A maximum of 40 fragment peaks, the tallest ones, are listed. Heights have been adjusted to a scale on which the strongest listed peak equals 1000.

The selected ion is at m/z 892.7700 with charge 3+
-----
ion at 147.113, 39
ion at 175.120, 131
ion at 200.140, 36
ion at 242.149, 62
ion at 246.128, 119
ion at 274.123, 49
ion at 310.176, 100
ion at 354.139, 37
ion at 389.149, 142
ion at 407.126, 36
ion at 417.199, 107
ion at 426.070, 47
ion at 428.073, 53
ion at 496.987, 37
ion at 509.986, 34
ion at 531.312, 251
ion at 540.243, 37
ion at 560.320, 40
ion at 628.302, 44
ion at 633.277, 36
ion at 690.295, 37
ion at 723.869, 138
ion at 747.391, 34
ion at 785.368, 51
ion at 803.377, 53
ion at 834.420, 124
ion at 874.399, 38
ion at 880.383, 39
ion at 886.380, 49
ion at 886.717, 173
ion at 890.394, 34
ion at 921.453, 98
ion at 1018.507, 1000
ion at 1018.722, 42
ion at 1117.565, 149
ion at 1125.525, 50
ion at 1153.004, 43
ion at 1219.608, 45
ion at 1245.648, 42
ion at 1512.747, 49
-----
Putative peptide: SDITDTGLAQSNNLQVPSSSEPSSLK at M+1 (confidence 30%); else SDITDTGLAQSN(deam)NLQVPSSSEPSSLK (confidence 25%); else SDITDTGLAQSNN(deam)LQVPSSSEPSSLK (confidence 20%); else SDITDTGLAQ(deam)SNNLQVPSSSEPSSLK (confidence 15%); else another sequence or form (confidence 10%)
Protein: Frizzled-6 (FZD6, O60353)
What each peak is, taking the likeliest candidate:
y1: 147.113
y5: 531.312
y7: 747.391
y8: 834.420
y9: 921.453
y10: 1018.507
y11: 1117.565
y12: 1245.648
b4: 417.199
b6: 633.277
b7: 690.295
b8: 803.377
b8-H2O: 785.368
internal-LQ: 242.149

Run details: Source organism: Homo sapiens. Recorded for this sample: strain: HEK293T; material: cells; method: Q Exactive, data-dependent MS/MS. Proteolysis was carried out with trypsin. Dissociation method: HCD.